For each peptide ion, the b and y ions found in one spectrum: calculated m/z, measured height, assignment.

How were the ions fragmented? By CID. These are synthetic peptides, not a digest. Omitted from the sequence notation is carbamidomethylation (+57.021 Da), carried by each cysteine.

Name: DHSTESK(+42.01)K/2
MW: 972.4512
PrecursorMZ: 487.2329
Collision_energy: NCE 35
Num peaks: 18
147.113 11 y(1)+
253.093 78 b(2)+
285.611 18 b(5)++
317.218 9 y(2)+
317.674 3 y(5)++
329.127 2 b(6)++
340.125 11 b(3)+
361.190 1 y(6)++
404.250 18 y(3)+
414.180 6 b(7)++
429.719 40 y(7)++
441.173 4 b(4)+
533.293 9 y(4)+
570.215 11 b(5)+
634.341 32 y(5)+
657.247 5 b(6)+
721.373 100 y(6)+
827.353 24 b(7)+

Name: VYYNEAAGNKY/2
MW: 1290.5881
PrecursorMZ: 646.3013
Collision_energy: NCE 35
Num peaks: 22
263.139 9 b(2)+
310.176 13 y(2)+
376.682 1 y(7)++
424.219 2 y(3)+
426.202 20 b(3)+
481.241 15 y(4)+
515.235 13 y(9)++
540.245 15 b(4)+
552.278 21 y(5)+
555.764 100 b(10)++
596.767 18 y(10)++
623.315 77 y(6)+
669.288 11 b(5)+
740.325 15 b(6)+
752.357 8 y(7)+
811.362 14 b(7)+
866.400 17 y(8)+
868.384 7 b(8)+
982.427 13 b(9)+
1029.464 46 y(9)+
1110.521 12 b(10)+
1192.527 3 y(10)+

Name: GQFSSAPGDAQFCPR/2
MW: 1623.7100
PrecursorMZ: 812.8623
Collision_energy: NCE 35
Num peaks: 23
272.172 2 y(2)+
333.156 1 b(3)+
432.202 6 y(3)+
507.220 1 b(5)+
524.237 3 y(9)++
559.756 11 y(10)++
578.257 16 b(6)+
579.271 7 y(4)+
707.329 4 y(5)+
720.322 5 y(13)++
778.366 6 y(6)+
847.358 2 b(9)+
893.393 2 y(7)+
918.395 2 b(10)+
950.415 3 y(8)+
1046.454 3 b(11)+
1047.468 100 y(9)+
1118.505 12 y(10)+
1193.522 4 b(12)+
1205.537 6 y(11)+
1292.569 5 y(12)+
1353.553 4 b(13)+
1439.637 1 y(13)+

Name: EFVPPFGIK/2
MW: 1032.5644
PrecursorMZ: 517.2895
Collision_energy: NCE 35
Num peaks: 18
232.647 7 y(4)++
260.197 6 y(2)+
277.118 11 b(2)+
317.218 5 y(3)+
329.700 59 y(6)++
376.187 8 b(3)+
379.234 9 y(7)++
452.768 2 y(8)++
464.287 3 y(4)+
473.239 4 b(4)+
561.340 10 y(5)+
570.292 1 b(5)+
658.392 100 y(6)+
717.361 2 b(6)+
757.461 12 y(7)+
774.382 7 b(7)+
887.466 7 b(8)+
904.529 2 y(8)+